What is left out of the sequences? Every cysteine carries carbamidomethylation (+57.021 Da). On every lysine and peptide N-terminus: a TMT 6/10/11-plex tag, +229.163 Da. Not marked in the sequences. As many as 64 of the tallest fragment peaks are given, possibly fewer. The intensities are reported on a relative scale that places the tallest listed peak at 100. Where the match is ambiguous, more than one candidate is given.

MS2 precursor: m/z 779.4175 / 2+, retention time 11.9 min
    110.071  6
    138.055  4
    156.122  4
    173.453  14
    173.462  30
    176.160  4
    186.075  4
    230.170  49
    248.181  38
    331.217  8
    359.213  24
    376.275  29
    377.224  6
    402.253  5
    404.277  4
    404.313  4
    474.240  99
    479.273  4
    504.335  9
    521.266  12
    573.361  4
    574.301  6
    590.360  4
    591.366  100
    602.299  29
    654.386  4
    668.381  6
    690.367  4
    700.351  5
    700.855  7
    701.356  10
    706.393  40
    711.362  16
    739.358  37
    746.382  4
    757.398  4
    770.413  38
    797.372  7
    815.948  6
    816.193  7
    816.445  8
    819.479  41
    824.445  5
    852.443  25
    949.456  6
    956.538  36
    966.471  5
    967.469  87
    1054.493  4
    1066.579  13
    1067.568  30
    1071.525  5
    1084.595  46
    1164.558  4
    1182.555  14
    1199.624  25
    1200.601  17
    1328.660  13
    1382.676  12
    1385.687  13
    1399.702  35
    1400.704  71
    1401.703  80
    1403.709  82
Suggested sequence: EN(deam)QHLDSQK [99%]
Modified residues: deamidation on N2 | Chemical formula: C60[13C]8H110N16[15N]2O23 | Calculated mass: 1556.8200 Da | Share of listed intensity explained: 60% | Bonds covered: 8 of 8 | Taxon: Homo sapiens
Explained peaks: [(110.071, "imm. H"), (230.170, "whole tag"), (331.217, "a1"), (359.213, "b1"), (376.275, "y1"), (474.240, "b2"), (504.335, "y2"), (573.361, "y3-H2O"), (574.301, "a3"), (591.366, "y3"), (602.299, "b3"), (706.393, "y4"), (711.362, "a4"), (739.358, "b4"), (770.413, "precursor-H2O²⁺"), (819.479, "y5"), (824.445, "a5"), (852.443, "b5"), (949.456, "b6-H2O"), (956.538, "y6"), (967.469, "b6"), (1054.493, "b7"), (1066.579, "y7-H2O"), (1067.568, "y7-NH3"), (1084.595, "y7"), (1164.558, "b8-H2O"), (1182.555, "b8"), (1199.624, "y8")]

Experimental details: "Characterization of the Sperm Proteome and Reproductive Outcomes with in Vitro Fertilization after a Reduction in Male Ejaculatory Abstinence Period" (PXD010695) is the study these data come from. Organism: Homo sapiens. Sample details: material: sperm from semen; clinical group: normal. The proteins had been digested by trypsin. Fragmentation was carried out by HCD, with Orbitrap Fusion as the instrument.